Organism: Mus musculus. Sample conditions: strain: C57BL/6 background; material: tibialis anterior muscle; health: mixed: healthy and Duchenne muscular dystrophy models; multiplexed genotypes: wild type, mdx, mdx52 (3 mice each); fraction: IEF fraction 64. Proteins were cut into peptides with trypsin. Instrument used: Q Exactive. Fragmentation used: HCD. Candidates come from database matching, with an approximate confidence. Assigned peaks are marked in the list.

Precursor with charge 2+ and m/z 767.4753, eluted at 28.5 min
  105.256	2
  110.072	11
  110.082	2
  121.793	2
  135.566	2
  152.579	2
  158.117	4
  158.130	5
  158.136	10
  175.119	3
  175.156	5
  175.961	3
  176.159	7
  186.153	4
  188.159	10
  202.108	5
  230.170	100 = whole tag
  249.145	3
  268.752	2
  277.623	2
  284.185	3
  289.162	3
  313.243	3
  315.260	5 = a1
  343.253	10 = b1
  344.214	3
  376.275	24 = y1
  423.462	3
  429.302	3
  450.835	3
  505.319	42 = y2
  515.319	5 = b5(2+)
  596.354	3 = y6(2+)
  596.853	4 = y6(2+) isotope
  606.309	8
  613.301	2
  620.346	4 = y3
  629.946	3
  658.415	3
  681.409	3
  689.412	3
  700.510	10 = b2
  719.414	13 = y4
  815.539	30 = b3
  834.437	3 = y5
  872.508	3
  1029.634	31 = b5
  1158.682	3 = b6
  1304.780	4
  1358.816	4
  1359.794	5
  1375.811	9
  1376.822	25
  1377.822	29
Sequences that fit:
- [TMT6plex]-IK[TMT6plex]DVDEK[TMT6plex], probability 0.98
Elemental formula: C60[13C]12H123N12[15N]3O20; Theoretical neutral mass: 1532.9382 Da; Intensity explained: 58%; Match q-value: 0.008; Source protein: Serine protease HTRA1 (Htra1, Q9R118); Taxon: Mus musculus; Measured neutral mass: 1532.936 Da